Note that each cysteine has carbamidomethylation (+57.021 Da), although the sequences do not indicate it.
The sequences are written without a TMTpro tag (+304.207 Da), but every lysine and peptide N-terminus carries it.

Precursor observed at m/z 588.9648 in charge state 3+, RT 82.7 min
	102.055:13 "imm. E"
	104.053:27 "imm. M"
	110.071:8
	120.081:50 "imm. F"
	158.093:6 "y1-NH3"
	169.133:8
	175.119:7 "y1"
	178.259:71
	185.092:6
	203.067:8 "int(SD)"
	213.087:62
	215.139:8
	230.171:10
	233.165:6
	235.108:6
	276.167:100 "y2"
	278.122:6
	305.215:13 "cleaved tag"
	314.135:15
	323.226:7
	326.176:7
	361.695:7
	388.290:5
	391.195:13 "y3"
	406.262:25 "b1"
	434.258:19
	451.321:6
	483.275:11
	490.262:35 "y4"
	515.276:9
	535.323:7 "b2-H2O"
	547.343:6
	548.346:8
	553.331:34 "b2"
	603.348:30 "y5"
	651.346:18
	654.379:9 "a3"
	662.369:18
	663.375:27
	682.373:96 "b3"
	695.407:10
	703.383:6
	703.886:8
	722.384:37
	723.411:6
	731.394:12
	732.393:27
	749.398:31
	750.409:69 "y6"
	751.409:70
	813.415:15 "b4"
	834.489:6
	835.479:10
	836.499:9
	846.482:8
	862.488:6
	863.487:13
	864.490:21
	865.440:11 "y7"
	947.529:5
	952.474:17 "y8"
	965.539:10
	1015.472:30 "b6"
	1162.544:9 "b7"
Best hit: TFEMSDFIVDTR
Confidence: almost certain
Lower-ranked matches: none
Chemical formula: C72[13C]7H122N16[15N]2O25S | Error: +0.1 ppm | Explained intensity: 49% | Bonds covered: 11 of 11 | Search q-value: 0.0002 | Species: Mus musculus | Stretches of unproven order: none

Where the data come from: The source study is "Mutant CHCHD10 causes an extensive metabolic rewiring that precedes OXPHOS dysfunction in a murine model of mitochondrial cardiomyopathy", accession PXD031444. The material is from Mus musculus. Recorded for this sample: material: heart. Protein digestion was performed with trypsin. MS2 spectra: HCD, acquired on Orbitrap Fusion Lumos.